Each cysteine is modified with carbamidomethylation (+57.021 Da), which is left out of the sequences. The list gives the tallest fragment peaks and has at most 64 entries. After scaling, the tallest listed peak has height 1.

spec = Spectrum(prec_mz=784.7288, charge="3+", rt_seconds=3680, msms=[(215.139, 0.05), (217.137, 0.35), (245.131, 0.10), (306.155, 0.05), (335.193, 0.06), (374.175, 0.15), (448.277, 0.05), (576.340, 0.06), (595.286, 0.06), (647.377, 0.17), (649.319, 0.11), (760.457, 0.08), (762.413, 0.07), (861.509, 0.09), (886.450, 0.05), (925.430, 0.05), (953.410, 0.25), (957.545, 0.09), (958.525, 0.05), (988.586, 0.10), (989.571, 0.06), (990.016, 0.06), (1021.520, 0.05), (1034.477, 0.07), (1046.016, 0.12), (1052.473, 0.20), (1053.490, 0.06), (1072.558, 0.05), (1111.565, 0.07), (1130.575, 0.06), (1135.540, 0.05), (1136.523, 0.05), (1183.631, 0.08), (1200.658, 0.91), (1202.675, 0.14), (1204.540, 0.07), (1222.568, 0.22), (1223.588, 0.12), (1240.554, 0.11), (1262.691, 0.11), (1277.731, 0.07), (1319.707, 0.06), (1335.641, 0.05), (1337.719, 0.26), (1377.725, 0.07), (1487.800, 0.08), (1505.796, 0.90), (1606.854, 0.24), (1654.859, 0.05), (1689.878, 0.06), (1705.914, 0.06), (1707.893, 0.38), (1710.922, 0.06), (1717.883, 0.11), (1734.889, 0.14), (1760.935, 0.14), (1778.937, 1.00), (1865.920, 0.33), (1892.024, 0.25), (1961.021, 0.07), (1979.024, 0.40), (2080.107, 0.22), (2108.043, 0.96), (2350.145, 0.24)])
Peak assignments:
| m/z | ion |
|---|---|
| 335.193 | y3 +TSK |
| 448.277 | y4 +L |
| 576.340 | y5 +Q |
| 647.377 | y6 +A |
| 760.457 | y7 +L |
| 861.509 | y8 +T |
| 1021.520 | y9 +C |
| 1734.889 | y15 |
| 1865.920 | y16 +M |
| 1979.024 | y17 +I |
| 990.016 | y17^2+ |
| 2108.043 | y18 +E |
| 245.131 | b2 +MI |
| 374.175 | b3 +E |
| 1130.575 | b9 |
| 1717.883 | y15-NH3 |
| 1961.021 | y17-H2O |
| 1046.016 | y18-NH3^2+ |
| 217.137 | a2 |
Hits:
1) MIEIMQREVSNCTLAQLTSK: very strong, 99%
PTMs: only the fixed ones | Calculated mass: 2351.1647 Da | Error: -0.1 ppm | Intensity explained: 31% | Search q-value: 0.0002 | Organism: Candida albicans | Stretches of unproven order: M1-I2, Q6-V9, S10-N11, T18-K20

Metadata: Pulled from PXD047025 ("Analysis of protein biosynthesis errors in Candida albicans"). Biological source: Candida albicans. Sample conditions: strain: T0; genotype: wild type; material: cells; medium: YPD; time: exponential phase (OD 1.0-1.5). Cleavage enzyme: trypsin. Measurements were performed with Q Exactive as the instrument.